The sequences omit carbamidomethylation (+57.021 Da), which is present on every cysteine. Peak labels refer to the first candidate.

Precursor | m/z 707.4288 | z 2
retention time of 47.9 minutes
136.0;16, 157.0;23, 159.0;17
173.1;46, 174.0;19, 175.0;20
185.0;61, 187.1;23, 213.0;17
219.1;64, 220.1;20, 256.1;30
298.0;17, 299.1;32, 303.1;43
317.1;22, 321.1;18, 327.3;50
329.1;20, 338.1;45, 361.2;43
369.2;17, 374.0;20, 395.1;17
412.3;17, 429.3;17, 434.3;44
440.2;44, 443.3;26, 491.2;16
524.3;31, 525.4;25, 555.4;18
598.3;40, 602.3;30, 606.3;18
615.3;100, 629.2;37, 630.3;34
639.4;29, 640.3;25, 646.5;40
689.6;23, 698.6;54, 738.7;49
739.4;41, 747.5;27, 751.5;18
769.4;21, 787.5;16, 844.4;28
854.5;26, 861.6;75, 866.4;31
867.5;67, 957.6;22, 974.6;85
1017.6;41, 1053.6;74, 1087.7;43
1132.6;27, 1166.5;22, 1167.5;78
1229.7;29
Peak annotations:
157.0  a2
185.0  b2
256.1  b3
321.1  y2
327.3  b4
412.3  a5
434.3  y3
440.2  b5
615.3  y11++
646.5  y5
698.6  parent-H2O++
747.5  y6
751.5  b8-NH3
844.4  y7-NH3
861.6  y7
957.6  y8-NH3
974.6  y8
1087.7  y9
1229.7  y11
Top candidate: IAAAILNTPDLR(+10.01)K(+8.01), 99%
PTMs: a heavy SILAC label on R12 and a heavy SILAC label on K13 | Bonds covered: 9 of 12 | Organism: Homo sapiens | Neutral mass: 1412.843 Da

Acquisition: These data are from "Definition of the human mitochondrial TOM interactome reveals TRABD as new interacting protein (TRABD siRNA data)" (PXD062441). organism=Homo sapiens. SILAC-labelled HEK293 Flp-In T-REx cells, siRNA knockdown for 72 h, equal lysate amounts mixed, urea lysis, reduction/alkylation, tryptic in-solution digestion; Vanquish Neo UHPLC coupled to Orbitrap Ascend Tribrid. The sample: strain: HEK293 Flp-In T-REx; material: whole cell lysate; medium: SILAC DMEM high glucose with 10% dialyzed FBS; time: 72 h after siRNA transfection; silac mix: TRABD siRNA versus non-targeting siRNA. The protease here was trypsin. Spectra from Orbitrap Ascend, fragmentation method HCD. MS2 resolution: low (0.5 m/z tolerance).